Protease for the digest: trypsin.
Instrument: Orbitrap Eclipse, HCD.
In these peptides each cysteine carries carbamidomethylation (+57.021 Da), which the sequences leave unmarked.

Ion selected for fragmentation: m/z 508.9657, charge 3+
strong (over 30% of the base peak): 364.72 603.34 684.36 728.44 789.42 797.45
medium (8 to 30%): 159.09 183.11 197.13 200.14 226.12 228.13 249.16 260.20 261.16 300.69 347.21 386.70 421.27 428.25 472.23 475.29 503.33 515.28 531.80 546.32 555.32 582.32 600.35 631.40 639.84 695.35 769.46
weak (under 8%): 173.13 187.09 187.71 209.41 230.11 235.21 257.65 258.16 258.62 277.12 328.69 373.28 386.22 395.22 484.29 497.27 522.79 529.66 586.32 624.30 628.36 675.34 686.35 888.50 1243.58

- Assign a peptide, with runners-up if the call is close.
  1. DRVLAELPQSLRK (99%)

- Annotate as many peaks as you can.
  684.36 (b6) | 728.44 (y6) | 364.72 (y6++) | 797.45 (b7) | 631.40 (y5) | 503.33 (y4) | 226.12 (int PQ) | 200.14 (y3-NH3++) | 421.27 (y7++) | 769.46 (a7) | 555.32 (b5) | 484.29 (b4)
Probable co-eluting peptide: GAVWGATLNK/2 at m/z 508.78, with 228.13 (b3) | 261.16 (y2) | 475.29 (y4) | 546.32 (y5) | 603.34 (y6) | 888.50 (y8)